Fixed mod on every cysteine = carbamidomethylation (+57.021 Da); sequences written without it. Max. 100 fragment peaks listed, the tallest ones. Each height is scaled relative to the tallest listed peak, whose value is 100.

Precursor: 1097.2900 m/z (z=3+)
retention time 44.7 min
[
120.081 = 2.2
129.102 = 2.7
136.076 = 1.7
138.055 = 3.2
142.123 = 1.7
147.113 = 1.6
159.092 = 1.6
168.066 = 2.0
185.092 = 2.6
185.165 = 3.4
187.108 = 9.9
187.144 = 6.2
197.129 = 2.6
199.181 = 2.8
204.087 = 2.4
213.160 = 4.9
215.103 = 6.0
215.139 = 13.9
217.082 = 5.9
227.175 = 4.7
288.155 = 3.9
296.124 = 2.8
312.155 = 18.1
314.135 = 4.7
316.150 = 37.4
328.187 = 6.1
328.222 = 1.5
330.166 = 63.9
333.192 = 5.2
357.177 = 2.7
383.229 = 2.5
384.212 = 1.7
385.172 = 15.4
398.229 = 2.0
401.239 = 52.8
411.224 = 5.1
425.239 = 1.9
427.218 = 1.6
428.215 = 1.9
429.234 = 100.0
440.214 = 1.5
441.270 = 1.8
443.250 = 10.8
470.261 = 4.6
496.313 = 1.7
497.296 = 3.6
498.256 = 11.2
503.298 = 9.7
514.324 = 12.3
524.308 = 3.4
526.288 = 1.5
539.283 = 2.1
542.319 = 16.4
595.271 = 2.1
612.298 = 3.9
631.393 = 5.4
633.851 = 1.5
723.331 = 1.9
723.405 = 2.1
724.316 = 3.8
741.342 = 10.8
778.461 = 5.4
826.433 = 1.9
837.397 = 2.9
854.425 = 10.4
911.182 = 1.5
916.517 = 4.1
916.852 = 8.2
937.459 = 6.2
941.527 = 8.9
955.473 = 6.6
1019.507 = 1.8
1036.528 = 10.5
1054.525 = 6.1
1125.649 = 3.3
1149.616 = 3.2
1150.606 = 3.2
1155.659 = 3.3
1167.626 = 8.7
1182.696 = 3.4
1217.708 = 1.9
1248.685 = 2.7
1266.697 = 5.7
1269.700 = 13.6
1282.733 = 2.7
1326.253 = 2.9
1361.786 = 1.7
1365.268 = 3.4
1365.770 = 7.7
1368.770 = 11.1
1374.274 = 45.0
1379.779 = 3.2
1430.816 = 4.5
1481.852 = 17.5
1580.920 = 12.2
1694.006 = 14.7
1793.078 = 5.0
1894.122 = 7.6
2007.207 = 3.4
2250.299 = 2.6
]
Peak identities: 147.113 (y(1)) | 333.192 (y(2)) | 503.298 (y(4)) | 631.393 (y(5)) | 778.461 (y(6)) | 941.527 (y(7)) | 1155.659 (y(9)) | 1269.700 (y(10)) | 1368.770 (y(11)) | 1481.852 (y(12)) | 1580.920 (y(13)) | 1694.006 (y(14)) | 1793.078 (y(15)) | 1894.122 (y(16)) | 2007.207 (y(17)) | 2250.299 (y(19)) | 1125.649 (y(19)++) | 1217.708 (y(21)++) | 1374.274 (y(24)++) | 1430.816 (y(25)++) | 215.139 (b(2)) | 330.166 (b(3)) | 429.234 (b(4)) | 542.319 (b(5)) | 129.102 (y(1)-H2O) | 1365.268 (y(24)-H2O++) | 1365.770 (y(24)-NH3++) | 197.129 (b(2)-H2O) | 312.155 (b(3)-H2O) | 411.224 (b(4)-H2O) | 524.308 (b(5)-H2O) | 187.144 (a(2)) | 401.239 (a(4)) | 514.324 (a(5)) | 185.092 (internal PS) | 185.165 (internal VI-CO) | 187.108 (internal DV-CO) | 213.160 (internal VI) | 215.103 (internal DV) | 217.082 (internal TD) | 296.124 (internal PSE-H2O) | 314.135 (internal PSE) | 316.150 (internal TDV) | 328.187 (internal DVI) | 357.177 (internal INE) | 385.172 (internal PSEA) | 425.239 (internal DVIP) | 427.218 (internal IPSE) | 428.215 (internal EAIN) | 443.250 (internal ELTV) | 470.261 (internal INEL) | 498.256 (internal PSEAI) | 612.298 (internal PSEAIN) | 120.081 (F immonium) | 136.076 (Y immonium) | 159.092 (W immonium)
Candidates, best first:
  ITDVIPSEAINELTVLVLVNTIYFKGLWK selected as M+1: 90%
Molecular formula: C156H250N34O43
Protein: Antithrombin-III (SERPINC1, P01008)

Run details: The analysed material came from Homo sapiens. Experimental condition: material: blood plasma; clinical group: obesity; extract: undepleted plasma digest. The digest was prepared with trypsin. The method of fragmentation was HCD.